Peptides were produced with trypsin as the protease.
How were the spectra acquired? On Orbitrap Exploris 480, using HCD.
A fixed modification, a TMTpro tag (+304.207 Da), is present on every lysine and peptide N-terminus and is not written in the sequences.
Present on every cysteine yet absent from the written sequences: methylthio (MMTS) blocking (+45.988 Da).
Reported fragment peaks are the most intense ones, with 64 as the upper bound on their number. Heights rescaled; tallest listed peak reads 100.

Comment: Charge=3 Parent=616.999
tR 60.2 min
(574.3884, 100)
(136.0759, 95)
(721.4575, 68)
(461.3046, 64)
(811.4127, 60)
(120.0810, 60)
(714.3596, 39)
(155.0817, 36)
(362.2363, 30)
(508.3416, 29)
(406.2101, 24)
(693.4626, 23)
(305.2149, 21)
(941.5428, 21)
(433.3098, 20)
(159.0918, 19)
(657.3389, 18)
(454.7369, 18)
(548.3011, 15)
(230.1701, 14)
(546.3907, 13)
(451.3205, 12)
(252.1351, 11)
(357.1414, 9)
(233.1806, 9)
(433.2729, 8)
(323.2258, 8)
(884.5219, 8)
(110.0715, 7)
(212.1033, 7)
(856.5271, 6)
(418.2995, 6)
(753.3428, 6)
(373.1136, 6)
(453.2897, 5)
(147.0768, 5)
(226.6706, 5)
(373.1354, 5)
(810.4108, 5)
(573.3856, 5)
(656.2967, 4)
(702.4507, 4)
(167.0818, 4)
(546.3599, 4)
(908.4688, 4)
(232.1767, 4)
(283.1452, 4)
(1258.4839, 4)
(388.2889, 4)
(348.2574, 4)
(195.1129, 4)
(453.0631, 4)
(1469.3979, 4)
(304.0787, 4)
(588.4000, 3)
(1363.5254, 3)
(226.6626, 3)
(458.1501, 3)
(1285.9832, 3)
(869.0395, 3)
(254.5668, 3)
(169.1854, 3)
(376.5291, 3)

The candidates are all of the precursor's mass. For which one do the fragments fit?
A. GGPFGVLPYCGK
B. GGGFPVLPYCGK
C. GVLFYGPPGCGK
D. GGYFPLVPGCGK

C; GVLFYGPPGCGK. Tally of matched b and y ions: 4 for A, 4 for B, 14 for C and 7 for D.

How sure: high, 99%
What each peak is: imm(F) 120.0810, imm(Y) 136.0759, int(GP) 155.0817, int(PP) 195.1129, int(GPP) 252.1351, int(PGC) 304.0787, whole tag 305.2149, b1 362.2363, y5^2 406.2101, a2 433.3098, y1 451.3205, y6^2 454.7369, int(PPGCG) 458.1501, b2 461.3046, y2 508.3416, a3 546.3907, b3 574.3884, y3 657.3389, a4 693.4626, y4 714.3596, b4 721.4575, y5 811.4127, a5 856.5271, b5 884.5219, y6 908.4688, b6 941.5428